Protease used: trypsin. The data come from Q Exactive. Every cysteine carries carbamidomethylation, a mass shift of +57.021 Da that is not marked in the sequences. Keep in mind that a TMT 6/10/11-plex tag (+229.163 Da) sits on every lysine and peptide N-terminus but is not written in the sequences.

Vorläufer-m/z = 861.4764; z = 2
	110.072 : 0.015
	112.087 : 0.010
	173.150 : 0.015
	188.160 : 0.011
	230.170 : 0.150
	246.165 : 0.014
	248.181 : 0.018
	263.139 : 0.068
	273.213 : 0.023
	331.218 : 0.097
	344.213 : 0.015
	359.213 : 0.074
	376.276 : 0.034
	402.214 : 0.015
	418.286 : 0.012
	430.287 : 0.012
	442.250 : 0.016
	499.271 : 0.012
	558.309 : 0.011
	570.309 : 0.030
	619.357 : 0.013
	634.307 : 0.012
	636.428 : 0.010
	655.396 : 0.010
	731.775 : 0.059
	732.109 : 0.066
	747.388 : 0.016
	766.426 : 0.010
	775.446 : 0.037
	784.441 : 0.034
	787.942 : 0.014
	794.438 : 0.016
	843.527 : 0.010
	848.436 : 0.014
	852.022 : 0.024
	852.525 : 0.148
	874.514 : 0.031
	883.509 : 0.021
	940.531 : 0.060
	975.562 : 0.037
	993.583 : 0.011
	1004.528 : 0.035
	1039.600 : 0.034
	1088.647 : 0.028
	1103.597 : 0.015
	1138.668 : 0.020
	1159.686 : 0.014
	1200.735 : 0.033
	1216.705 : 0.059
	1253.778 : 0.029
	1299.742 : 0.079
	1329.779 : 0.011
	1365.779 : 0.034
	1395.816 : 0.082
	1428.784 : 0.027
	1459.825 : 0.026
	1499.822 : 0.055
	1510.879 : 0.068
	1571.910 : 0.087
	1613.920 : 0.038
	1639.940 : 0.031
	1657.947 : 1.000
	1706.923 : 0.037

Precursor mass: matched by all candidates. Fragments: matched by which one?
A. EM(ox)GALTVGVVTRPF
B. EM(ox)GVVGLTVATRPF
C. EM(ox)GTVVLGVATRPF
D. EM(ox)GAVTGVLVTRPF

A
b and y ion matches: 15 for A, 5 for B, 5 for C and 9 for D.

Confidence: confident, 99%
Fragment assignments:
- y2 +PF, 263.139
- y5 +VTR, 619.357
- y7 +GV, 775.446
- y8 +V, 874.514
- y9 +T, 975.562
- y10 +L, 1088.647
- y11 +A, 1159.686
- y12 +G, 1216.705
- b1 +E, 359.213
- b4 +M(ox)GA, 634.307
- b5 +L, 747.388
- b6 +T, 848.436
- b8 +VG, 1004.528
- b9 +V, 1103.597
- b12 +VTR, 1459.825
- y3-NH3, 402.214
- y13-CH4SO, 1299.742
- b2-CH4SO, 442.250
- b3-CH4SO, 499.271
- b4-CH4SO, 570.309
- b6-CH4SO, 784.441
- b7-CH4SO, 883.509
- b8-CH4SO, 940.531
- b9-CH4SO, 1039.600
- b10-CH4SO, 1138.668
- b12-CH4SO, 1395.816
- a1, 331.218
- imm R-NH3, 112.087
- intact tag, 230.170